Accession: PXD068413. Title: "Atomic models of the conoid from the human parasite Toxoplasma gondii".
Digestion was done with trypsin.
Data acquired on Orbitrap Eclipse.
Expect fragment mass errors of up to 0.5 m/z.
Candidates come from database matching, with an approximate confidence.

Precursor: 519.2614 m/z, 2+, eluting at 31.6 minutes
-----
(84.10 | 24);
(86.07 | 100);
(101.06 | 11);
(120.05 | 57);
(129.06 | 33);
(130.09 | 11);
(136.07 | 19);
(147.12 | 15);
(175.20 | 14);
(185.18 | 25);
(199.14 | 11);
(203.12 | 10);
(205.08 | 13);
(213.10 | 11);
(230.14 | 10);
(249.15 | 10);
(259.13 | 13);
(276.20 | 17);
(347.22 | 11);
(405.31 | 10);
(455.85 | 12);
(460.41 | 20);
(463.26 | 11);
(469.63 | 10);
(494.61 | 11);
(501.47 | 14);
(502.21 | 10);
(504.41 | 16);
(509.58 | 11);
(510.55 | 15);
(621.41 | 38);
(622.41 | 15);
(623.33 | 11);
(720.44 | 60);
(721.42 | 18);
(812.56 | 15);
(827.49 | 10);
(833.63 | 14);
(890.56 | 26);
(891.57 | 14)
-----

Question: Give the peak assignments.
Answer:
* 147.12 = y1 +K
* 276.20 = y2 +E
* 405.31 = y3 +E
* 621.41 = y5 +SE
* 720.44 = y6 +V
* 833.63 = y7 +I
* 890.56 = y8 +G
* 205.08 = b2 +FG
* 504.41 = b5 +IVS
* 129.06 = y1-H2O
* 510.55 = prec-H2O 2+
* 86.07 = imm(L/I)
* 622.41 = y5 M+1
* 721.42 = y6 M+1

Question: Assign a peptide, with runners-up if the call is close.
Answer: FGIVSEEEK
ID confidence: 99%
Alternatives: none in contention

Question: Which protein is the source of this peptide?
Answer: SAP domain-containing protein (TGME49_202870, S8F324), residues 454 to 462.

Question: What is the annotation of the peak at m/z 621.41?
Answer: Identity of m/z 621.41: y5 - the last 5 residues (SEEEK), charge 1+.

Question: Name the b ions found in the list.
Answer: b2 and b5.

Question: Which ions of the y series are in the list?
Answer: y1, y2, y3, y5, y6, y7 and y8.